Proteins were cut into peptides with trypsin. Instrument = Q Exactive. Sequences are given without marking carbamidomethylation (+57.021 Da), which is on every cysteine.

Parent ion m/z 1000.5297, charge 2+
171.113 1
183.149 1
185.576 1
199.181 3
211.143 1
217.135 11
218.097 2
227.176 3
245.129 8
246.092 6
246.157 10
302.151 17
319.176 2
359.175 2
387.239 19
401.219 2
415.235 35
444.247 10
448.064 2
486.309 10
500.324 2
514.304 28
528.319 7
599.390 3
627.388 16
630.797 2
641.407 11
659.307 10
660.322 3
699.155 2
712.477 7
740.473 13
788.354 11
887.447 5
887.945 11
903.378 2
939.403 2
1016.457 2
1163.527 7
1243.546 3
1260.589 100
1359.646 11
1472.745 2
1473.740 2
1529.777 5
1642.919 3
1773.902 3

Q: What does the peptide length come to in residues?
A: Residue count: 18.

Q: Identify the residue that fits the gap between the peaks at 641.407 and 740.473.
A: Gap of 99.066 observed, consistent with residue mass 99.068 for valine (V).

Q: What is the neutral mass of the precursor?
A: 1999.045 Da, which is the difference m/z − 1.00728 multiplied by 2.

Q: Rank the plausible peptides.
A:
1. ILPFGLVPFLDEPSNDAR: almost certain, 99%

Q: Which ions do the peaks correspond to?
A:
y2	246.157
y6	659.307
y7	788.354
y8	903.378
y9	1016.457
y10	1163.527
y11	1260.589
y11++	630.797
y12	1359.646
y13	1472.745
y14	1529.777
y16	1773.902
y16++	887.447
b2	227.176
b5	528.319
b6	641.407
b7	740.473
y11-NH3	1243.546
a2	199.181
a5	500.324
a7	712.477
internal GL	171.113
internal LP-CO	183.149
internal LP	211.143
internal PF-CO	217.135
internal PF	245.129
internal PFG	302.151
internal LPFG	415.235
internal PFGLV	514.304
y13 13C	1473.740